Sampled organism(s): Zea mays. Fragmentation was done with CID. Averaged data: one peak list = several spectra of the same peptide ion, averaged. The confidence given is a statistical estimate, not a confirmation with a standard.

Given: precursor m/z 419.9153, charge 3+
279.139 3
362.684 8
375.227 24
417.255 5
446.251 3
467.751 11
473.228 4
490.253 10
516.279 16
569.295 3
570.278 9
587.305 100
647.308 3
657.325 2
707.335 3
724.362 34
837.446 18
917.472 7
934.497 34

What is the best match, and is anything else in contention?
ILPPLHPDSIR, secure

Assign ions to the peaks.
375.23 y3 | 490.25 y4 | 587.31 y5 | 724.36 y6 | 362.68 y6^2+ | 837.45 y7 | 934.50 y8 | 467.75 y8^2+ | 516.28 y9^2+ | 473.23 y4-17 | 569.30 y5-18 | 570.28 y5-17 | 707.34 y6-17 | 917.47 y8-17 | 647.31 internal PLHPDS | 657.33 internal PPLHPD